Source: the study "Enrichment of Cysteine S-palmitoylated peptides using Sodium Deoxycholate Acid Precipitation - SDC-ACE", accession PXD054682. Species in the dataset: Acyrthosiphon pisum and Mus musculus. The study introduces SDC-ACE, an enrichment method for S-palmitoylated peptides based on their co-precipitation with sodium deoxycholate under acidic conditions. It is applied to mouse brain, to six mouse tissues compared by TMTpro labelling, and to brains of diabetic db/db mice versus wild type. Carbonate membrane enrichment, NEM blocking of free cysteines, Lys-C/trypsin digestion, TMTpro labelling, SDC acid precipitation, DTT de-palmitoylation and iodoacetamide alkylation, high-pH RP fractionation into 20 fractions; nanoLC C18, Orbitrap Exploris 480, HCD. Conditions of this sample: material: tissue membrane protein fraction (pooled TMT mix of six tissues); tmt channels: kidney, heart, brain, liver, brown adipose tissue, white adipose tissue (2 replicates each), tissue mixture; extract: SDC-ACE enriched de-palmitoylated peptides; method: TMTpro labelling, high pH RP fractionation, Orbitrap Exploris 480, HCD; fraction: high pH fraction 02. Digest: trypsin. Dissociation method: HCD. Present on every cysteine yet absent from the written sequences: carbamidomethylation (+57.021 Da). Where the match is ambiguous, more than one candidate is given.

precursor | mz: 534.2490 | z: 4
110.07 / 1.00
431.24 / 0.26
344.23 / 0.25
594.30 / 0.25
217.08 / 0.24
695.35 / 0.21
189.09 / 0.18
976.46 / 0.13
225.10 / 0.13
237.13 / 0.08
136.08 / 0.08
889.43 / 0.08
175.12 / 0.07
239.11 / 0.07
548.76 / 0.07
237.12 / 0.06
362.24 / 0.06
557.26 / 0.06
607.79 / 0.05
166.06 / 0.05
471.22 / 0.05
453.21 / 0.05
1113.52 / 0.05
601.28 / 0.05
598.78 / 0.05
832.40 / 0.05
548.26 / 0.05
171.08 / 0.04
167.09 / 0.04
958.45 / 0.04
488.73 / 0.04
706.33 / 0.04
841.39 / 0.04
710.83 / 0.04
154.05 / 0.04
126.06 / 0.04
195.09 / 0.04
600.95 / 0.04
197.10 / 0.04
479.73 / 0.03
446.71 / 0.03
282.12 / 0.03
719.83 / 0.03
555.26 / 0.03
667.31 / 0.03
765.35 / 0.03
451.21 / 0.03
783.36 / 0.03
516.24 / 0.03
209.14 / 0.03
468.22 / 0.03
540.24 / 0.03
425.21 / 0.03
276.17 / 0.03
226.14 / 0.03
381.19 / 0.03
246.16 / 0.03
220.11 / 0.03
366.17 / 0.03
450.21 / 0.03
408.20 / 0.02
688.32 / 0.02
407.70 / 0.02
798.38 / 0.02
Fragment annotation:
- Imm-H, 110.07
- y4, 431.24
- y5, 594.30
- b2, 217.08
- y6, 695.35
- a2, 189.09
- y9, 976.46
- HS internal, 225.10
- VH internal, 237.13
- Imm-Y, 136.08
- y8, 889.43
- y1, 175.12
- HT internal, 239.11
- y10^2, 557.26
- y11^2, 607.79
- b4, 453.21
- y10, 1113.52
- y11-18^2, 598.78
- y7, 832.40
- y10-18^2, 548.26
- GH-28 internal, 167.09
- y9-18, 958.45
- y9^2, 488.73
- y16^2, 841.39
- y13-18^2, 710.83
- GH internal, 195.09
- HS-28 internal, 197.10
- y9-18^2, 479.73
- HSG internal, 282.12
- y13^2, 719.83
- y12-18^2, 667.31
- b8-18, 765.35
- y12^3, 451.21
- b8, 783.36
- VH-28 internal, 209.14
- b5, 540.24
- a4, 425.21
- VHSG internal, 381.19
- y2, 246.16
- y7-18^2 iso1, 408.20
- y7-18^2, 407.70
Peptide: SEVHSGVSHTHSGHTYGQAR
Estimated confidence: very high
Monoisotopic mass: 2132.9736 Da
Mass error: -3.1 ppm
Intensity explained: 78%
From protein: Filaggrin-2 (FLG2, Q5D862)
Position in protein: 2111-2130
Organism: Homo sapiens
Observed mass: 2132.967 Da
Termini: one end was not made by the enzyme
Stretches of unproven order: S1-E2, V3-H4, G6-V7, G17-Q18